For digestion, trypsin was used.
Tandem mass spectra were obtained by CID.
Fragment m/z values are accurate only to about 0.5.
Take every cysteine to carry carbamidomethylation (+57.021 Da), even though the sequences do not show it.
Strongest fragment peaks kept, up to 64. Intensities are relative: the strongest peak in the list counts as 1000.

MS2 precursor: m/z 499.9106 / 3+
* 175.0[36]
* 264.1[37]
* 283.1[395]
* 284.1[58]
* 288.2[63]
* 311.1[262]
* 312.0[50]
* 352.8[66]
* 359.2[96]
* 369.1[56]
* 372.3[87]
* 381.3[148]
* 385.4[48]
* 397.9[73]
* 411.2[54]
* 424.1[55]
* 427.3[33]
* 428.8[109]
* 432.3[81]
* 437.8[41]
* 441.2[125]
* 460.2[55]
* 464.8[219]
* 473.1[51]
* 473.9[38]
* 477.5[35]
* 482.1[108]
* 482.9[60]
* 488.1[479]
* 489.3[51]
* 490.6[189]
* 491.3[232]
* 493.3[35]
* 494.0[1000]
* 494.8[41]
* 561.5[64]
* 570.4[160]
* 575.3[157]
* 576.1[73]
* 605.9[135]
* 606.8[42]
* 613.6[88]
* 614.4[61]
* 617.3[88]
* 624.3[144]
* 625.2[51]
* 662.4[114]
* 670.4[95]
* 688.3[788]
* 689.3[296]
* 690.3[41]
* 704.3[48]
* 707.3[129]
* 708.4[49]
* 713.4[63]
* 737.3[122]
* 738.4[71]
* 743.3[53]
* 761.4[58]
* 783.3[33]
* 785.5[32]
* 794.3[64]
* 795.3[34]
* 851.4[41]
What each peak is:
* 175.0 = y1
* 288.2 = y2
* 359.2 = y3
* 488.1 = y4
* 617.3 = y5
* 704.3 = y6
* 352.8 = y6²⁺
* 761.4 = y7
* 381.3 = y7²⁺
* 437.8 = y8²⁺
* 737.3 = b6
* 794.3 = b7
* 441.2 = b8²⁺
* 570.4 = b10²⁺
* 605.9 = b11²⁺
* 662.4 = b12²⁺
* 372.3 = y7-H2O²⁺
* 428.8 = y8-H2O²⁺
* 491.3 = b4-H2O
* 432.3 = b8-H2O²⁺
* 624.3 = b5 or y11²⁺
* 494.0 = prec-H2O³⁺
* 489.3 = y4 iso1
* 738.4 = b6 iso1
* 795.3 = b7 iso1
ID: HIEEDLGSEEALR - 0.99
Elemental formula: C62H100N18O25 | Precursor error: -0.5 ppm | Explained intensity: 47% | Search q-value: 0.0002